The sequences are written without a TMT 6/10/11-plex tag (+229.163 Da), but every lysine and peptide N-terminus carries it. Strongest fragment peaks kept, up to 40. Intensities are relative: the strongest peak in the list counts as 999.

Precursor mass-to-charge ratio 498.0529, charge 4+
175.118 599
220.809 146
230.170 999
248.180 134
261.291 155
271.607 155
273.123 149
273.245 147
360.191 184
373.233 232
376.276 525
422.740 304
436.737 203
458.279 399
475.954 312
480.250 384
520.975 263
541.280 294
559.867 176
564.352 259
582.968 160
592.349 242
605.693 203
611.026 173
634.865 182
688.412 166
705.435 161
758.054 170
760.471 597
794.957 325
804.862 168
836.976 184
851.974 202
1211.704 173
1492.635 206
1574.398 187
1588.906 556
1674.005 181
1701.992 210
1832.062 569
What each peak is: 175.118 y1, 564.352 y4, 760.471 y6, 688.412 y9(2+), 458.279 b2, 436.737 b5(2+), 475.954 b8(3+), 1588.906 b9, 794.957 b9(2+), 1701.992 b10, 605.693 b11(3+), 1211.704 b6-H2O, 1674.005 a10, 360.191 internal PVY, 230.170 whole tag
ID: LDREEKPVYILR [confident]
Modifications: only the fixed ones
Elemental formula: C85[13C]8H155N21[15N]2O24
Monoisotopic mass: 1988.1824 Da
Mass error: +0.0 ppm
Intensity explained: 49%
Bond coverage: 8 of 11

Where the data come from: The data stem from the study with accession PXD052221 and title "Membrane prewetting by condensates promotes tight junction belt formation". Source species: Canis lupus familiaris. Sample details: strain: MDCK-II. Proteolysis was carried out with trypsin. Instrument for these spectra: Orbitrap Fusion Lumos.